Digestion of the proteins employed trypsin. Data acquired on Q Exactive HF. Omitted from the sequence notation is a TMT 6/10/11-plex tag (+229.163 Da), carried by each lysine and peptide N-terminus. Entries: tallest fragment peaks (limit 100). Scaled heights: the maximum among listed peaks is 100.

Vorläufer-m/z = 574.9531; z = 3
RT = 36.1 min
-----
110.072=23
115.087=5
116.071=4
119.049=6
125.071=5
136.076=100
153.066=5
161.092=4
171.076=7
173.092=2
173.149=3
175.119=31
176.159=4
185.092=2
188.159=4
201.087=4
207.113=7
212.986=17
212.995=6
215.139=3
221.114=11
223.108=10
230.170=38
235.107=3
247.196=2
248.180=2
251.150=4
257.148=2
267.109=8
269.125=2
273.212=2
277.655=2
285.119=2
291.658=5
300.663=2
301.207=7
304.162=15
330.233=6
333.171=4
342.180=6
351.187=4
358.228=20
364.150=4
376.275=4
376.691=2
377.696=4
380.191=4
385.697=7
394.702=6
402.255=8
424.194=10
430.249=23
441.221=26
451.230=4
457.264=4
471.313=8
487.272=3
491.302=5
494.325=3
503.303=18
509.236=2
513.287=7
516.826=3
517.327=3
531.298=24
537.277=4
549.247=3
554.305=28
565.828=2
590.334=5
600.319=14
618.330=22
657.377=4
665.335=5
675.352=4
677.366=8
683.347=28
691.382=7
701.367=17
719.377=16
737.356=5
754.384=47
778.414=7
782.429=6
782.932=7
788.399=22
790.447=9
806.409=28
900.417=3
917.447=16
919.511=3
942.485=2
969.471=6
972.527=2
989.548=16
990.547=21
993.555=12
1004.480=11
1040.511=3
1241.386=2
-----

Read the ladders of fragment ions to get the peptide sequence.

The precursor at m/z 574.9531, charge 3+, has a neutral mass of 1721.837 Da.

Stepping through the y ions from the C-terminus, beginning from water plus a proton (19.018):
y1 175.119: +156.101 = R
y2 304.162: +129.043 = E
y3 441.221: +137.059 = H
y4 554.305: +113.084 = L/I
y5 683.347: +129.042 = E
y6 754.384: +71.037 = A
y7 917.447: +163.063 = Y
y8 1004.480: +87.033 = S
The last y ion falls 718.36 short of MH+, which corresponds to a gap (residues unknown)

Starting from a proton (1.007), the b series reads from the N-terminus:
b1 301.207: +300.200 = A with the terminal +229.16
b2 430.249: +129.042 = E
b3 531.298: +101.049 = T
b4 618.330: +87.032 = S
b5 719.377: +101.047 = T
b6 806.409: +87.032 = S
b7 969.471: +163.062 = Y
b8 1040.511: +71.040 = A

Matched peptide: AETSTSYAELHER. Calculated mass: 1721.842 Da. Telling L from I takes more than these masses.

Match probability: 0.99
Fragment matches:
* 175.119 = y1
* 304.162 = y2
* 441.221 = y3
* 221.114 = y3++
* 554.305 = y4
* 277.655 = y4++
* 683.347 = y5
* 342.180 = y5++
* 754.384 = y6
* 377.696 = y6++
* 917.447 = y7
* 1004.480 = y8
* 301.207 = b1
* 430.249 = b2
* 531.298 = b3
* 618.330 = b4
* 719.377 = b5
* 806.409 = b6
* 969.471 = b7
* 1040.511 = b8
* 424.194 = y3-NH3
* 537.277 = y4-NH3
* 665.335 = y5-H2O
* 333.171 = y5-H2O++
* 737.356 = y6-NH3
* 900.417 = y7-NH3
* 513.287 = b3-H2O
* 600.319 = b4-H2O
* 701.367 = b5-H2O
* 788.399 = b6-H2O
* 273.212 = a1
* 402.255 = a2
* 503.303 = a3
* 590.334 = a4
* 691.382 = a5
* 778.414 = a6
* 173.092 = internal AE-CO
* 201.087 = internal AE
* 207.113 = internal YA-CO
* 235.107 = internal YA
* 251.150 = internal LH
* 267.109 = internal HE
* 364.150 = internal YAE
* 380.191 = internal ELH
* 451.230 = internal AELH
* 509.236 = internal ELHE
* 110.072 = imm H
* 136.076 = imm Y
* 230.170 = cleaved tag